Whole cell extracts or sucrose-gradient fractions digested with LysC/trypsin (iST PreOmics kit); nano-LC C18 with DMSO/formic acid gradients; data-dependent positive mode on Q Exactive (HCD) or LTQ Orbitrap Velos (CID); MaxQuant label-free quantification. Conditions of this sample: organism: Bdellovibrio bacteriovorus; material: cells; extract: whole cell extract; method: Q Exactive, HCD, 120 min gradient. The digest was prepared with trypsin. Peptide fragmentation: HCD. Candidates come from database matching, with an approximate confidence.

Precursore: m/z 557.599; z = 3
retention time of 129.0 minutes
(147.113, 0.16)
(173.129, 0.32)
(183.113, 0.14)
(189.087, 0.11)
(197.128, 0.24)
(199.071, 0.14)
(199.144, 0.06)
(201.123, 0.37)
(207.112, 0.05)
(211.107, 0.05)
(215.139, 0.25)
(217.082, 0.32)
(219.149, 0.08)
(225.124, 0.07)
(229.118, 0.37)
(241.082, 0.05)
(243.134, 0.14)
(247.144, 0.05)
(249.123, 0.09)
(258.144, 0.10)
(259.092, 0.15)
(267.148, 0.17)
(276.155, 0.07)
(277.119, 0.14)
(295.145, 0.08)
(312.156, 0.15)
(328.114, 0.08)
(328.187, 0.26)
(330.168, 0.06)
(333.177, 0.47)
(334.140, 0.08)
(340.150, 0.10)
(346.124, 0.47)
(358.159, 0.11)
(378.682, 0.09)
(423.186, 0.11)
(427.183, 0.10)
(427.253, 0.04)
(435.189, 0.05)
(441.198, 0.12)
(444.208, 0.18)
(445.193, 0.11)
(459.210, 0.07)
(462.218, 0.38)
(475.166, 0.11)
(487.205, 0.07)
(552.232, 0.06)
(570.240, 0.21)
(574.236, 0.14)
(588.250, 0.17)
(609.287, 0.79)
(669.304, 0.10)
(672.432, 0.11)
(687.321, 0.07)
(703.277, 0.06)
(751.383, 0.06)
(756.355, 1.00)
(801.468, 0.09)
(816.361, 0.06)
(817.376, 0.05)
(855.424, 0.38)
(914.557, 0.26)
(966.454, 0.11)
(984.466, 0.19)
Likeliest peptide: EISEEVEVFFEGEK
Certainty: 0.99
PTMs: none; Molecular formula: C75H111N15O28; Calculated mass: 1669.7723 Da; Share of listed intensity explained: 85%; Organism: Bdellovibrio bacteriovorus; Order taken from the database: E1-I2
What each peak is: y6 756.355; y5 609.287; int. SEE 346.124; y3 333.177; y7 855.424; y4 462.218; int. EV 229.118; int. IS 201.123; int. IS-CO 173.129; int. SE 217.082; int. VEV 328.187; a2 215.139; b5-H2O 570.240; y8 984.466; y4-H2O 444.208; int. FF-CO 267.148; b5 588.250; y1 147.113; int. EE 259.092; b3-H2O 312.156; int. FE 277.119; int. SE-H2O 199.071; int. IS-H2O 183.113; b2 243.134; b4-H2O 441.198; int. EEV 358.159; y4-NH3 445.193; int. SE-CO 189.087; y8-H2O 966.454; b6-H2O 669.304; int. EEV-H2O 340.150; y2-H2O 258.144; int. FE-CO 249.123; y6++ 378.682; int. SEE-H2O 328.114; int. FF 295.145; int. VF-CO 219.149; int. FEG 334.140; b6 687.321; int. EEVE 487.205; b2-H2O 225.124; b4 459.210; y2 276.155; b7 816.361; b3 330.168; int. EV-H2O 211.107; int. VF 247.144; int. EE-H2O 241.082